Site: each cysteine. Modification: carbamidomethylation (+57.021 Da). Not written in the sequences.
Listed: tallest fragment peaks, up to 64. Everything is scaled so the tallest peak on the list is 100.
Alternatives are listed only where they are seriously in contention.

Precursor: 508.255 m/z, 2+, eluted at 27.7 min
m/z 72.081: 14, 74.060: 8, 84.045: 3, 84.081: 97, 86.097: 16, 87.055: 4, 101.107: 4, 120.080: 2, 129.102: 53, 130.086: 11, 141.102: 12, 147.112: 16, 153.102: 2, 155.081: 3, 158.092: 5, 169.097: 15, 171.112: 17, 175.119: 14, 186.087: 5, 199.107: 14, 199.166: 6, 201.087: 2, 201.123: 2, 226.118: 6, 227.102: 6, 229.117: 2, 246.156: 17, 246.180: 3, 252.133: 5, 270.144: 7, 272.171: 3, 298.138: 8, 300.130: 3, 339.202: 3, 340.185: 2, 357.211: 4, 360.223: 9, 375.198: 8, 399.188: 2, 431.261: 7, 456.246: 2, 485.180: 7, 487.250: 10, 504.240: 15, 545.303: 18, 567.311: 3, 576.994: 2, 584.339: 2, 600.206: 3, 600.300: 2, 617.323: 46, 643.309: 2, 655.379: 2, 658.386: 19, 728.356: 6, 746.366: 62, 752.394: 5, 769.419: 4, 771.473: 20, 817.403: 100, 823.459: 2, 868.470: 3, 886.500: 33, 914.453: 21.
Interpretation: TPAELEEAR
P(correct): 99%
Next best: -
Modifications: none
Chemical formula: C42H70N12O17
Cleavages seen: 8 of 8
Measured neutral mass: 1014.495 Da
Order not fixed by the main ion series: none
Interpreted peaks: 175.12: y1, 246.16: y2, 375.20: y3, 504.24: y4, 617.32: y5, 746.37: y6, 817.40: y7, 914.45: y8, 199.11: b2, 270.14: b3, 399.19: b4, 158.09: y1-NH3, 600.30: y5-NH3, 728.36: y6-H2O, 252.13: b3-H2O, 74.06: a1, 171.11: a2, 141.10: internal PA-CO, 169.10: internal PA, 201.09: internal AE, 298.14: internal PAE, 84.05: imm E-H2O, 86.10: imm L/I
Another precursor seems to contribute: KDLLNANVK (2+), giving 147.11: y1, 246.18: y2, 357.21: b3, 360.22: y3, 431.26: y4, 545.30: y5, 584.34: b5, 655.38: b6, 658.39: y6, 769.42: b7, 771.47: y7, 886.50: y8

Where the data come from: The origin of the sample is Schistosoma mansoni. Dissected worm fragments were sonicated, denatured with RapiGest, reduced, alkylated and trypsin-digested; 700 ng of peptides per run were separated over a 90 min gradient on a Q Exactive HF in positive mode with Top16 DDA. Conditions of this sample: material: esophageal fragment of adult worm; time: adult, 45 days after mouse infection. The sample was digested using trypsin. The instrument was Q Exactive HF.